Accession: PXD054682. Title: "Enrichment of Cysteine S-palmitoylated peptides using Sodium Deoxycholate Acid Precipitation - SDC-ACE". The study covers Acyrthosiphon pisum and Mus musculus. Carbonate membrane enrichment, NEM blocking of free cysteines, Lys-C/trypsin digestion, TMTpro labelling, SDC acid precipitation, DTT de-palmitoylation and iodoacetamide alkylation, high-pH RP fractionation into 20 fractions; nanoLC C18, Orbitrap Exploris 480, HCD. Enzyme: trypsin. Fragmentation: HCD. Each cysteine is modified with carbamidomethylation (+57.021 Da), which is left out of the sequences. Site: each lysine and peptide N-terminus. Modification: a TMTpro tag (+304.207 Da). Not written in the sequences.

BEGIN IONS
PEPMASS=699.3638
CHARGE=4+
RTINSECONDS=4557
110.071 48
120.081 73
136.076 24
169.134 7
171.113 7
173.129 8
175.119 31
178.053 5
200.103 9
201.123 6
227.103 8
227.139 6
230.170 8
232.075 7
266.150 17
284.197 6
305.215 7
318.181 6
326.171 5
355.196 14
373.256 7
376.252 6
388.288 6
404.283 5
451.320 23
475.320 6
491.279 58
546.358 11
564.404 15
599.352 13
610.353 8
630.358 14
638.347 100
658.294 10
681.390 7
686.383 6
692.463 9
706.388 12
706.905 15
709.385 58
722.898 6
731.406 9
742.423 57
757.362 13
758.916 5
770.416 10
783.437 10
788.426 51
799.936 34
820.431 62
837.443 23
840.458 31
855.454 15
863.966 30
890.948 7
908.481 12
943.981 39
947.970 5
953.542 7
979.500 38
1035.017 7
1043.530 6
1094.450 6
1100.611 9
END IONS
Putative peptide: ADFAQACQDAGVRFIGPSPEVVR (99%)
Matched intensity: 64%; Bond coverage: 18 of 22; Neutral mass: 2793.426 Da; Stretches of unproven order: G11-R13, P19-E20
Assignments:
m/z 175.119: y1
m/z 373.256: y3
m/z 599.352: y5
m/z 686.383: y6
m/z 783.437: y7
m/z 840.458: y8
m/z 953.542: y9
m/z 1100.611: y10
m/z 706.905: y13 2+
m/z 742.423: y14 2+
m/z 799.936: y15 2+
m/z 863.966: y16 2+
m/z 943.981: y17 2+
m/z 979.500: y18 2+
m/z 1043.530: y19 2+
m/z 376.252: b1
m/z 491.279: b2
m/z 638.347: b3
m/z 709.385: b4
m/z 837.443: b5
m/z 908.481: b6
m/z 855.454: y16-NH3 2+
m/z 1035.017: y19-NH3 2+
m/z 610.353: a3
m/z 681.390: a4
m/z 171.113: internal-IG
m/z 200.103: internal-AQ
m/z 227.103: internal-PE
m/z 232.075: internal-AC
m/z 318.181: internal-FIG
m/z 326.171: internal-PEV
m/z 355.196: internal-IGPS
m/z 120.081: Imm-F
m/z 305.215: cleaved tag